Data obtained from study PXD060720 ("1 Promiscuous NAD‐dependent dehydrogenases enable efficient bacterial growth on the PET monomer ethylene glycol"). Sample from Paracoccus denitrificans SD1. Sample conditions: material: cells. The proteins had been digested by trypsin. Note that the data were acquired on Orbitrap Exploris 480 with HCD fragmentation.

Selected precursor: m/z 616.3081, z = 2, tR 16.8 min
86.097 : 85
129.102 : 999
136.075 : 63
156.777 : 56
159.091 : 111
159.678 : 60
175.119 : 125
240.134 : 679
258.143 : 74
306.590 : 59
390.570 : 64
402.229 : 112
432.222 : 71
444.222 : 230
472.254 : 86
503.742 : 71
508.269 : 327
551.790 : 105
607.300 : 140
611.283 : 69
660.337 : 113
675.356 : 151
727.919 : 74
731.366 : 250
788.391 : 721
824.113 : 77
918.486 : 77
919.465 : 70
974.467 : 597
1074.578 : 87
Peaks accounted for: 788.391 [y8], 240.134 [b2-H2O], 974.467 [y9], 731.366 [y7], 444.222 [b3], 607.300 [p-H2O 2+], 175.119 [y1], 660.337 [y6], 159.091 [immonium W], 551.790 [y10 2+], 472.254 [y4], 258.143 [b2]
Best candidate: EKWGATSPAER [99%]
Elemental formula: C53H82N16O18; Share of listed intensity explained: 56%; From protein: Aldehyde dehydrogenase (adh, A1B4L2); Protein's organism: Paracoccus denitrificans; Neutral mass: 1230.602 Da; Order not shown by the fragments: T6-S7, P8-E10